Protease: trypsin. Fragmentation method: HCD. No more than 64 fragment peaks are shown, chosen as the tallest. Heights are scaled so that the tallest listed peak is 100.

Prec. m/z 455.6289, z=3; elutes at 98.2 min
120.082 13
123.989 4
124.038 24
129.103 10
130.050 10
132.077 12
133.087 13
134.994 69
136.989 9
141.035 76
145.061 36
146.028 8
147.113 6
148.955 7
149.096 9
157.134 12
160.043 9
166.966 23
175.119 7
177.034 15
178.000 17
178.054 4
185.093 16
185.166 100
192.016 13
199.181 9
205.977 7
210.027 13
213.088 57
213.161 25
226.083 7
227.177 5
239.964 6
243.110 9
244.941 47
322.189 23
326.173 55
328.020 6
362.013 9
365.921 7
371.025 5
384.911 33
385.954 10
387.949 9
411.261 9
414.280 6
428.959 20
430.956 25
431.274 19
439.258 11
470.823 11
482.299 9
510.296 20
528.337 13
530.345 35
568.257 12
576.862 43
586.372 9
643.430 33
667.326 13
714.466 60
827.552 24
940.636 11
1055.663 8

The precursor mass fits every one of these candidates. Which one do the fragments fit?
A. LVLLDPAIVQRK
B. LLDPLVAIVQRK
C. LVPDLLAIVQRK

Select C (LVPDLLAIVQRK). b and y ions matched: 7 for A, 7 for B and 13 for C.

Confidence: high, 99%
Annotation: y1-H2O (129.10), y1 (147.11), a2 (185.17), b2 (213.16), internal PDL (326.17), y10+++ (384.91), y7++ (414.28), y3 (431.27), internal PDLL (439.26), y8++ (470.82), internal PDLLA (510.30), y9++ (528.34), y4 (530.35), y10++ (576.86), y5 (643.43), y6 (714.47), y7 (827.55), y8 (940.64), y9 (1055.66)